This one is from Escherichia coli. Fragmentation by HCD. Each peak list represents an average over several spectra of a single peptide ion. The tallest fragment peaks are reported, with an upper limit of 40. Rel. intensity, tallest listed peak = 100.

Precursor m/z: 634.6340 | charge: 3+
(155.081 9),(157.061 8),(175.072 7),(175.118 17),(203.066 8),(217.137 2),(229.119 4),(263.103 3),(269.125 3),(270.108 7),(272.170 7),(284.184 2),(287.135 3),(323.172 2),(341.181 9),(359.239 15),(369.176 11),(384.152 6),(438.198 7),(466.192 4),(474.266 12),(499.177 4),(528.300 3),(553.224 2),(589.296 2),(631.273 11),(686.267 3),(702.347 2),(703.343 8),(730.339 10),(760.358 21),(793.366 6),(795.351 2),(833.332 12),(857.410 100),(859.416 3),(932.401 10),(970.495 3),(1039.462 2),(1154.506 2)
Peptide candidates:
1. SDPDGVDFVIPGNDDAIR [secure]
PTMs: none
Formula: C81H124N22O31
Calculated monoisotopic mass: 1900.8803 Da
Bonds covered: 11 of 17
From protein: Small ribosomal subunit protein uS2 (rpsB, P0A7V0)
Taxon: Escherichia coli
Fragment annotation: 175.118 is y1, 359.239 is y3, 474.266 is y4, 589.296 is y5, 703.343 is y6, 760.358 is y7, 857.410 is y8, 970.495 is y9, 203.066 is b2, 686.267 is b7, 833.332 is b8, 932.401 is b9, 553.224 is b6-H2O, 175.072 is a2, 155.081 is int. PG, 263.103 is int. DF, 269.125 is int. PGN, 270.108 is int. PDG, 369.176 is int. PDGV, 384.152 is int. PGND, 499.177 is int. PGNDD, 631.273 is int. PDGVDF